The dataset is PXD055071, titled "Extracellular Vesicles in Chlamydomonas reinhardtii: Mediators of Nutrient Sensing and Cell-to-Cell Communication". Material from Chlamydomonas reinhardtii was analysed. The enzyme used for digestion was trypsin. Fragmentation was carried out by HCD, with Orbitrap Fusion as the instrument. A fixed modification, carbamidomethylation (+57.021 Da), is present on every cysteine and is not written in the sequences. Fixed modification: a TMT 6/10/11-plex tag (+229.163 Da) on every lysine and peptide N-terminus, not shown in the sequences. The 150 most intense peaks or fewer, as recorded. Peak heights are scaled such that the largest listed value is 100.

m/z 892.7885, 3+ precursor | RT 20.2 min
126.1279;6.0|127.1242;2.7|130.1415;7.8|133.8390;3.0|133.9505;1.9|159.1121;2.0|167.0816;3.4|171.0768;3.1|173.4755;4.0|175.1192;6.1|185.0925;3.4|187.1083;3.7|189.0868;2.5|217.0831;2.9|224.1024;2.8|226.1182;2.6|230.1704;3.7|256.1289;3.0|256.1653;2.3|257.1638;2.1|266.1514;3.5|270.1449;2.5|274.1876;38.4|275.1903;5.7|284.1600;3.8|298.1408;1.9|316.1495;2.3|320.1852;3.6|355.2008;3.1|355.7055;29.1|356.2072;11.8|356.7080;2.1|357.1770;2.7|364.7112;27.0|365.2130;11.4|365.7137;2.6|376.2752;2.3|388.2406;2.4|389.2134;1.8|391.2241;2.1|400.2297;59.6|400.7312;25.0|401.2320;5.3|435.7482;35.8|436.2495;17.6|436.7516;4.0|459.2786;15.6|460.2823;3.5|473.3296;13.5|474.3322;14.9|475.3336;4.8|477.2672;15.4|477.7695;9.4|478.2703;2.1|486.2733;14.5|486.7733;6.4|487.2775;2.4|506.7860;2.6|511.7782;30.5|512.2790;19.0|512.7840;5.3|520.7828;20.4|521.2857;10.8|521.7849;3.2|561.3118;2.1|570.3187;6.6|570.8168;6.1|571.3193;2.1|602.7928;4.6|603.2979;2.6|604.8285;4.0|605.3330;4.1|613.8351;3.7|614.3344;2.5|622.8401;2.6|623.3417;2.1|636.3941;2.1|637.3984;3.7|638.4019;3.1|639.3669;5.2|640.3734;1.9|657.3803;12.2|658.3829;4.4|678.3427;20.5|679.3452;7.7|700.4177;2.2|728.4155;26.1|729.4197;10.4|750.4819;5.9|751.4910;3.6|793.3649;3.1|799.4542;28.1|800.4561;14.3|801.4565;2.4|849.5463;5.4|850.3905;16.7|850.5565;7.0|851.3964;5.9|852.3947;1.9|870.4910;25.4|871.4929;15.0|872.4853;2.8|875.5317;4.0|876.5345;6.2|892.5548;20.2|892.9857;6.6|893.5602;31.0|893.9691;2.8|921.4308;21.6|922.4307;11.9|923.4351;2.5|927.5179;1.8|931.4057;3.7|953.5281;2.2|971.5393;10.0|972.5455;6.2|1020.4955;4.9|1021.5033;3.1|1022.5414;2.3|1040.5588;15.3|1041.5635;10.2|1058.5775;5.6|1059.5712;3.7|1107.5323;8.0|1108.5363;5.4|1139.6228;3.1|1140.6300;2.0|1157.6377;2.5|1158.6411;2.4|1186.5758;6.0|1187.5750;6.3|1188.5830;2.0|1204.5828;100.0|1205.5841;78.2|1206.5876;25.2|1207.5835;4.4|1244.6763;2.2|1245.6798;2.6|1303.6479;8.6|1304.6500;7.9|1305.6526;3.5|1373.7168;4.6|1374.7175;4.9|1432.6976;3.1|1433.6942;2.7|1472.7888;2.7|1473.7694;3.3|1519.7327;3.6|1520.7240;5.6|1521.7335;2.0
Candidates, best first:
  SAAPTAAATSVSEVPSVAGDSTTDVR (99%)
Modifications: only the fixed ones
Molecular formula: C108[13C]4H187N30[15N]O44
Precursor error: -0.6 ppm
Bonds covered: 21 of 25
Source protein: Uncharacterized protein (CHLRE_03g196900v5, A8IWT7)
Precursor neutral mass: 2675.344 Da
Marked peaks:
mz,ion
175.1192,y(1)
274.1876,y(2)
389.2134,y(3)
678.3427,y(6)
793.3649,y(7)
850.3905,y(8)
921.4308,y(9)
1020.4955,y(10)
1107.5323,y(11)
1204.5828,y(12)
602.7928,y(12) 2+
1303.6479,y(13)
1432.6976,y(14)
1519.7327,y(15)
388.2406,b(2)
459.2786,b(3)
657.3803,b(5)
728.4155,b(6)
799.4542,b(7)
870.4910,b(8)
971.5393,b(9)
1058.5775,b(10)
1157.6377,b(11)
1244.6763,b(12)
1373.7168,b(13)
1472.7888,b(14)
257.1638,y(2)-NH3
1186.5758,y(12)-H2O
639.3669,b(5)-H2O
953.5281,b(9)-H2O
1040.5588,b(10)-H2O
1139.6228,b(11)-H2O
700.4177,a(6)
159.1121,internal SV-CO
167.0816,internal PS-H2O
171.0768,internal TS-H2O
185.0925,internal PS
187.1083,internal SV
189.0868,internal TS
217.0831,internal SE
266.1514,internal VPS-H2O
270.1449,internal APT
284.1600,internal VPS
298.1408,internal VSE-H2O
316.1495,internal VSE
355.2008,internal PSVA
230.1704,intact tag
126.1279,reporter
127.1242,reporter
130.1415,reporter
275.1903,y(2) 13C
460.2823,b(3) 13C
603.2979,y(12) 2+ 13C
640.3734,b(5)-H2O 13C
658.3829,b(5) 13C
679.3452,y(6) 13C
729.4197,b(6) 13C
800.4561,b(7) 13C
801.4565,b(7) 13C2
851.3964,y(8) 13C
852.3947,y(8) 13C2
871.4929,b(8) 13C
922.4307,y(9) 13C
923.4351,y(9) 13C2
972.5455,b(9) 13C
1021.5033,y(10) 13C
1041.5635,b(10)-H2O 13C
1108.5363,y(11) 13C
1140.6300,b(11)-H2O 13C
1158.6411,b(11) 13C
1187.5750,y(12)-H2O 13C
1188.5830,y(12)-H2O 13C2
1205.5841,y(12) 13C
1206.5876,y(12) 13C2
1207.5835,y(12) 13C3
1245.6798,b(12) 13C
1304.6500,y(13) 13C
1305.6526,y(13) 13C2
1374.7175,b(13) 13C
1433.6942,y(14) 13C
1520.7240,y(15) 13C
1521.7335,y(15) 13C2